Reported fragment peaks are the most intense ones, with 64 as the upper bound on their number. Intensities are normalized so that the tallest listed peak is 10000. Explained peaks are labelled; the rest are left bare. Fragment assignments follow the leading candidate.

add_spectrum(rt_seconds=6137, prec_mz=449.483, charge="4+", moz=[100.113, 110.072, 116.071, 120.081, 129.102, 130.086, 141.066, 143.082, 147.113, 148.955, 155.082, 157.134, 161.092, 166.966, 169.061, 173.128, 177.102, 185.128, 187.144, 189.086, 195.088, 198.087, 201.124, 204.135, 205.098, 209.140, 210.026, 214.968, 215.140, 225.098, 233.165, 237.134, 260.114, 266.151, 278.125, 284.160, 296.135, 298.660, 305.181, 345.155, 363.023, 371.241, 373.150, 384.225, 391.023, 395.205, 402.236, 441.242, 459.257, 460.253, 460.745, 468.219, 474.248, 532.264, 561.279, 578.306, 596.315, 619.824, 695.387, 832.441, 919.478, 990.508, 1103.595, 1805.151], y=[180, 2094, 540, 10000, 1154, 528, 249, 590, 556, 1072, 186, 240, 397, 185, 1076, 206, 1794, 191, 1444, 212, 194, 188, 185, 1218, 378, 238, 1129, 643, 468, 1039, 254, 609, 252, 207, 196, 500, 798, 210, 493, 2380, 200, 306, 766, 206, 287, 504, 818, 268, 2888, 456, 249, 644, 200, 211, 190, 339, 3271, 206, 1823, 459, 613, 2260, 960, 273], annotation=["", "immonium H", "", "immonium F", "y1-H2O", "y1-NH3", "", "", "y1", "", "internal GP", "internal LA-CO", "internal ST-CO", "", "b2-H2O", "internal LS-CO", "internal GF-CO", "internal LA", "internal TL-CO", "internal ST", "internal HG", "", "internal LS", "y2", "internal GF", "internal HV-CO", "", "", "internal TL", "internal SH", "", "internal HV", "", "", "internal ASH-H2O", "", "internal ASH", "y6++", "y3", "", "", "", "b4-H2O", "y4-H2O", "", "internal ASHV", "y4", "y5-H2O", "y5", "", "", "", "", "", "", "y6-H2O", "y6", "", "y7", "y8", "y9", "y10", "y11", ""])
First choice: EGGFLSTLASHVHGPTGK (secure, 99%)
Calculated monoisotopic mass: 1793.9060 Da | Measured neutral mass: 1793.903 Da

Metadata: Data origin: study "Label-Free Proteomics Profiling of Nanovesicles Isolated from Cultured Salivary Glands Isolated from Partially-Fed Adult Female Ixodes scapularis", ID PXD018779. Organism of origin: Ixodes scapularis. Cleaved with trypsin. The mass spectrometer was Q Exactive HF.